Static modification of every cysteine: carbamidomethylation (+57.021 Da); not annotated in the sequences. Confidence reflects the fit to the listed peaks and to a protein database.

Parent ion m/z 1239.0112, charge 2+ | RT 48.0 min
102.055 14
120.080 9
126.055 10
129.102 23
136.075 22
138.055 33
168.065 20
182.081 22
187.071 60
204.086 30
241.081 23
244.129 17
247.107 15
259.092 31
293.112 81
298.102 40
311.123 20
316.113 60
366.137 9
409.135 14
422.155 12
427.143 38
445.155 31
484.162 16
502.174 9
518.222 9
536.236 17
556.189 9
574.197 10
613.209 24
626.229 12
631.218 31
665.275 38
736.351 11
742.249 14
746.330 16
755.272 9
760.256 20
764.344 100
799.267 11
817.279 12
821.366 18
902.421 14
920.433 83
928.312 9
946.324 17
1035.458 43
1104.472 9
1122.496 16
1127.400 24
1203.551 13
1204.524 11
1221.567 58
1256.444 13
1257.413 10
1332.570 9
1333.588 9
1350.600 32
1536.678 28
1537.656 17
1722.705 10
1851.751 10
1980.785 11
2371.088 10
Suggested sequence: KDYEEVGVDSVEGEGEEEGEEY - 99%
Modifications: none
Mass error: +6.2 ppm
Matched intensity: 69%
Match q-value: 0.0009
Measured neutral mass: 2476.008 Da
Order not shown by the fragments: K1-D2, Y3-E4, G13-E14, G15-E16, E18-E20
Peaks accounted for:
102.055 14 Imm-E
120.080 9 ?
126.055 10 ?
129.102 23 ?
136.075 22 Imm-Y
138.055 33 ?
168.065 20 ?
182.081 22 y1
187.071 60 int(EG)
204.086 30 ?
241.081 23 int(EE-H2O)
244.129 17 b2
247.107 15 ?
259.092 31 int(EE)
293.112 81 y2-H2O
298.102 40 int(EGE-H2O)
311.123 20 y2
316.113 60 int(EGE)
366.137 9 ?
409.135 14 ?
422.155 12 y3-H2O
427.143 38 ?
445.155 31 int(EGEE)
484.162 16 ?
502.174 9 ?
518.222 9 b4-H2O
536.236 17 b4
556.189 9 ?
574.197 10 ?
613.209 24 ?
626.229 12 y5
631.218 31 ?
665.275 38 b5
736.351 11 a6
742.249 14 ?
746.330 16 b6-H2O
755.272 9 y6
760.256 20 ?
764.344 100 b6
799.267 11 ?
817.279 12 ?
821.366 18 b7
902.421 14 b8-H2O
920.433 83 b8
928.312 9 ?
946.324 17 ?
1035.458 43 b9
1104.472 9 b10-H2O
1122.496 16 b10
1127.400 24 y10
1203.551 13 b11-H2O
1204.524 11 b11-NH3
1221.567 58 b11
1256.444 13 y11
1257.413 10 ?
1332.570 9 ?
1333.588 9 b12-NH3
1350.600 32 b12
1536.678 28 b14
1537.656 17 ?
1722.705 10 ?
1851.751 10 ?
1980.785 11 ?
2371.088 10 ?

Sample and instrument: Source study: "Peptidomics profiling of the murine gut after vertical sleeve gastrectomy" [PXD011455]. The origin of the sample is Mus musculus. The study asks whether raised plasma GLP-1 and PYY after bariatric surgery come from changes in gut hormone production. Peptides were profiled in stomach, intestinal regions and pancreas of mice after vertical sleeve gastrectomy or sham surgery. Conditions of this sample: extract: 80% acetonitrile supernatant, HLB solid phase extraction, reduced and alkylated peptides. A protease was not used on the sample before the peptides were measured. The peptides were measured on Q Exactive.